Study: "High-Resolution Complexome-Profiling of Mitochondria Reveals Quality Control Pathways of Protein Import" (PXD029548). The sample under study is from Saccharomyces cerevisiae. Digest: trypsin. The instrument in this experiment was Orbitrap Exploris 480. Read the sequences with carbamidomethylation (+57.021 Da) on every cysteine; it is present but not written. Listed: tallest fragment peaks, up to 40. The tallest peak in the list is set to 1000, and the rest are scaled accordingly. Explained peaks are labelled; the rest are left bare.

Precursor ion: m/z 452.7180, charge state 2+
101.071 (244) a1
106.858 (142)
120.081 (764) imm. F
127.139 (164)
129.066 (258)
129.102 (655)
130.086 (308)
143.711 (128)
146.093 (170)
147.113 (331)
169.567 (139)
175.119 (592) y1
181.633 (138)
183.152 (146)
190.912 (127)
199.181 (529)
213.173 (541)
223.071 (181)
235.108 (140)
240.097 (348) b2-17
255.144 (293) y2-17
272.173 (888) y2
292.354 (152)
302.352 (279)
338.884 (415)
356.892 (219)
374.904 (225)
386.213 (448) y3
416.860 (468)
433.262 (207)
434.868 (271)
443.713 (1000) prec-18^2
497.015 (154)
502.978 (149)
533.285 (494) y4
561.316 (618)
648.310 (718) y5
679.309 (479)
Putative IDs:
1. QQDFNPR (99%)
Modified residues: none
Molecular formula: C38H57N13O13
Calculated monoisotopic mass: 903.4199 Da
Cleavages seen: 5 of 6
Taxon: Saccharomyces cerevisiae
Residues the ladder does not order: none